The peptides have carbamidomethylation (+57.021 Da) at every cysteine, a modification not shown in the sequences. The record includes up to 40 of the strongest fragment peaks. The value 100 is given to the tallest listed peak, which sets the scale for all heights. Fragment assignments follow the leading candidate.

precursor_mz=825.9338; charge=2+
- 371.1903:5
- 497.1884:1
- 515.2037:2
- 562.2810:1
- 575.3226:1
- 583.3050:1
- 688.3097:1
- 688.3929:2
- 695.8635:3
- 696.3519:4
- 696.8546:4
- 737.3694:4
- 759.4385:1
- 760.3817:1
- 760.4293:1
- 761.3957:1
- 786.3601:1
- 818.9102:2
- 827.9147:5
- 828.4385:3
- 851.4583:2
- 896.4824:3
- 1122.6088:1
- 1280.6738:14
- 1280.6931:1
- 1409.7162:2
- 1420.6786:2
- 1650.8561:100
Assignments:
* 575.3226 = y5
* 688.3929 = y6 +L
* 759.4385 = y7 +A
* 896.4824 = y8 +H
* 1280.6738 = y11 +PTW
* 371.1903 = b3 +LEQ
* 583.3050 = y10-H2O++
* 695.8635 = y12-H2O++
* 696.3519 = y12-NH3++
* 760.3817 = y13-H2O++
* 737.3694 = b6-H2O
* 1650.8561 = precursor
* 696.8546 = y12-NH3++ M+1
Peptide: LEQPTWHALAESLR
Probability: 0.90
Modifications: none
Elemental formula: C74H115N21O22
Theoretical neutral mass: 1649.8526 Da
Mass error: +0.3 ppm
Intensity explained: 84%
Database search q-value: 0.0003
Protein: Nitroreductase (Amuc_2137, B2UPR8)
Location: 27-40
Neutral mass: 1649.853 Da

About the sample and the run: Organism(s): Akkermansia muciniphila ATCC BAA-835. Sample conditions: strain: ATCC BAA-835; treatment: monoculture; medium: BHI base medium; material: cell pellet; time: 24 h. Cleavage enzyme: trypsin. MS used: timsTOF Pro.